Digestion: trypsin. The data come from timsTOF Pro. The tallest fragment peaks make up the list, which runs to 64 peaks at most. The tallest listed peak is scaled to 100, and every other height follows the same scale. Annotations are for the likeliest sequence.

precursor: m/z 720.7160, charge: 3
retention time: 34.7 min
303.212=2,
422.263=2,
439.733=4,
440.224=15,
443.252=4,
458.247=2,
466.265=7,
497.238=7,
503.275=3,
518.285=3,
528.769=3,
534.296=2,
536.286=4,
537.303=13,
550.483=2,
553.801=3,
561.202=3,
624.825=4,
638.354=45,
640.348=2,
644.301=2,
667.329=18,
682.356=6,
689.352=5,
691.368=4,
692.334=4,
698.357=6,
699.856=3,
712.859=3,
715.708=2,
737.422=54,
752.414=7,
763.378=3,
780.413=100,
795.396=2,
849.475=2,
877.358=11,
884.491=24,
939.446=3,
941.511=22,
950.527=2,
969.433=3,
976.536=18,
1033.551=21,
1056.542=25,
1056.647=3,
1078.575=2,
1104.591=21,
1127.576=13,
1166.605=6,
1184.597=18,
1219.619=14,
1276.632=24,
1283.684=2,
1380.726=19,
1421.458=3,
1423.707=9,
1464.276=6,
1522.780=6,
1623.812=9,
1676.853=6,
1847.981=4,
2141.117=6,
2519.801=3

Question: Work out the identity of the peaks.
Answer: y4 (466.265), internal PVGADG (497.238), y10++ (528.769), b5 (536.286), y5 (537.303), y6 (638.354), b6 (667.329), y14-NH3++ (682.356), y7 (737.422), a7 (752.414), b7 (780.413), y8 (884.491), y9 (941.511), b9 (976.536), b10 (1033.551), y10 (1056.542), b11 (1104.591), y11 (1127.576), y12-H2O (1166.605), y12 (1184.597), b12 (1219.619), b13 (1276.632), y13 (1283.684), y14 (1380.726), b14 (1423.707), b15 (1522.780), b16 (1623.812), b17-H2O (1676.853)

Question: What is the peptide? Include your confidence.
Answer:
1) AIVHDMLPVGADGFVTAYVGK | 0.99